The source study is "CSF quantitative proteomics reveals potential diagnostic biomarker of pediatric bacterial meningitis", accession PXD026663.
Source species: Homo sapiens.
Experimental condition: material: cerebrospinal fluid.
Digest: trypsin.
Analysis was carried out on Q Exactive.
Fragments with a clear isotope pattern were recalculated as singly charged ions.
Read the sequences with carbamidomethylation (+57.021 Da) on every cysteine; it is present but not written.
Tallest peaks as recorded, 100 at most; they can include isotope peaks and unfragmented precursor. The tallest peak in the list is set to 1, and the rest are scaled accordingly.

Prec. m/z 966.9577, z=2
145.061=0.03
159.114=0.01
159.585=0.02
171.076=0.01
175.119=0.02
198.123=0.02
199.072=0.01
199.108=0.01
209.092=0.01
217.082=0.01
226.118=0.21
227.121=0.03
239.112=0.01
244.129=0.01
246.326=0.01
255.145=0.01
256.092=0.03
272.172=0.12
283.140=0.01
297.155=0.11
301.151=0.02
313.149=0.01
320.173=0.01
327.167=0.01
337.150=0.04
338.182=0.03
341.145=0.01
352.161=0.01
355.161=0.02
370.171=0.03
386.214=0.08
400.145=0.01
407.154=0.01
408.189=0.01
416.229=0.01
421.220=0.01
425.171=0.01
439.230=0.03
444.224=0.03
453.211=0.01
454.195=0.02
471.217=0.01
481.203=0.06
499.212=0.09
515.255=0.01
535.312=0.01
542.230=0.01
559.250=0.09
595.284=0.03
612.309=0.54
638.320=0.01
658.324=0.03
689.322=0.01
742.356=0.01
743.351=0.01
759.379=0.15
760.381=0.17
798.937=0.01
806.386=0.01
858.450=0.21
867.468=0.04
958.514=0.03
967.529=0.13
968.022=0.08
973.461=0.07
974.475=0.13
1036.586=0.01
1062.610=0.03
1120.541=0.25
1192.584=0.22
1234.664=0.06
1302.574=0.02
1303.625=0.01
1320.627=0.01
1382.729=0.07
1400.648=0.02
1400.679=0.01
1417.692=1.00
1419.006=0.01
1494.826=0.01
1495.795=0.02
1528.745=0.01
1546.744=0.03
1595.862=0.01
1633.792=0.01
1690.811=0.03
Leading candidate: GSVGSEPQAFDVFPENPR, probability 0.99
Formula: C85H125N23O29
Theoretical neutral mass: 1931.9014 Da
Mass error: -0.3 ppm
From protein: Proline-rich transmembrane protein 3 (PRRT3, Q5FWE3)
Protein positions: 49-66
Organism: Homo sapiens
Marked peaks: 145.061 b2, 175.119 y1, 199.072 SE-18 internal, 217.082 SE internal, 226.118 b3-18, 227.121 b3-18 13C, 244.129 b3, 255.145 y2-17, 272.172 y2, 283.140 b4-18, 297.155 PQA internal, 301.151 b4, 337.150 EPQ-18 internal, 341.145 PEN internal, 355.161 EPQ internal, 370.171 b5-18, 386.214 y3, 444.224 PQAF internal, 499.212 b6-18, 515.255 y4, 559.250 PQAFD internal, 595.284 y5-17, 612.309 y5, 658.324 PQAFDV internal, 742.356 y6-17, 759.379 y6, 858.450 y7, 1120.541 y9, 1400.648 b14-18